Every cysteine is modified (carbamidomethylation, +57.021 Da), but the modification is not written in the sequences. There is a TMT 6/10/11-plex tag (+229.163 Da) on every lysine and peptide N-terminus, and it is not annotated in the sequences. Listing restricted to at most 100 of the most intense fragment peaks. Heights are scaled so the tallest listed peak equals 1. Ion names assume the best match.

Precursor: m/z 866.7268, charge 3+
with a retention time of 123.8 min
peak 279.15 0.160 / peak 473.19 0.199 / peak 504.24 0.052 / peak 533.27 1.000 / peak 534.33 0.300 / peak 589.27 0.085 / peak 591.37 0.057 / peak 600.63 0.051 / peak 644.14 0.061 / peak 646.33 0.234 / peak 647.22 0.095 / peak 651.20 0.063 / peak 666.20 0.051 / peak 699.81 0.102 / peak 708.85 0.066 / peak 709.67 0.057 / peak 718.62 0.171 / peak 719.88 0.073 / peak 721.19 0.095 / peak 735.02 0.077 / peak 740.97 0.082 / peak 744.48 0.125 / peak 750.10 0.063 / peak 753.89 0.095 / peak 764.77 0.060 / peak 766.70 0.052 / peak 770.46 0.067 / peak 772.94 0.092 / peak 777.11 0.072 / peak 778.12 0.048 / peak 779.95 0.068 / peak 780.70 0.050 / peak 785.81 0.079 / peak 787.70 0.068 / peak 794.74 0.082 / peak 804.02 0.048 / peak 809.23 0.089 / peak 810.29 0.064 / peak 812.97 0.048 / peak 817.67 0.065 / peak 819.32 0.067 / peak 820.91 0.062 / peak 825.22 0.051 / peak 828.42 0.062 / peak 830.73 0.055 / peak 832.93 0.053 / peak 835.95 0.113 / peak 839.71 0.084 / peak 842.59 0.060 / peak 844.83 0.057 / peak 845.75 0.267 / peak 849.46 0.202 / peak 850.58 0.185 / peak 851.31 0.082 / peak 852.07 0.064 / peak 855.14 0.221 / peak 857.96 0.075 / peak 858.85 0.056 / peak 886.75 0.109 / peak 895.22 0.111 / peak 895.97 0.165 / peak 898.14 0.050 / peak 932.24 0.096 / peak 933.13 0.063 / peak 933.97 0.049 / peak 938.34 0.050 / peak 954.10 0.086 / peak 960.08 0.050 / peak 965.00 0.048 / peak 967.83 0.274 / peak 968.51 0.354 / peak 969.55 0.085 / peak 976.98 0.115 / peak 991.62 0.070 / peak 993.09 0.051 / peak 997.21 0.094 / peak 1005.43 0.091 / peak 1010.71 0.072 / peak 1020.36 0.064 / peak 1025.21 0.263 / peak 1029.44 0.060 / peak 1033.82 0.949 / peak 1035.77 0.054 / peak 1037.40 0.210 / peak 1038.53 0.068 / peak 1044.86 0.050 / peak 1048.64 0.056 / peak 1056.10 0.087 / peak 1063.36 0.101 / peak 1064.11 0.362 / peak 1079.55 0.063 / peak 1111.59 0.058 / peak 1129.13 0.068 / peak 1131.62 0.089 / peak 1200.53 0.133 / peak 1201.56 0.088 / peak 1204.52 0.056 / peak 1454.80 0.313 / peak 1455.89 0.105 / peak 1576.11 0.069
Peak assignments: 533.27 y4 | 534.33 y4 isotope | 646.33 y5 | 699.81 y12^2+ or b9-H2O^2+ | 708.85 b9^2+ | 744.48 b10^2+ | 785.81 b11-H2O^2+ | 794.74 b11^2+ | 825.22 b4 | 895.22 b13^2+ | 938.34 b5 | 967.83 b14-H2O^2+ or y16^2+ | 976.98 b14^2+ | 1033.82 b15^2+ | 1037.40 b6 | 1111.59 y9 | 1200.53 b7 | 1201.56 b7 isotope
Rank 1: DCCCLVYSEATNSYLPFNR (confidence 99%)
Monoisotopic mass: 2597.1552 Da
Mass error: +1.3 ppm
Matched intensity: 34%
Backbone bonds with an ion: 10 of 18
Precursor neutral mass: 2597.159 Da
Order not shown by the fragments: D1-C4, S8-E9, N12-S13, P16-R19

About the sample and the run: This sample is of Paratrimastix pyriformis origin. Sample details: material: cells; tmt channels: differential centrifugation subcellular fractions (LOPIT). Enzyme: trypsin. Acquisition: CID on Orbitrap Fusion. Fragment m/z values are accurate only to about 0.5.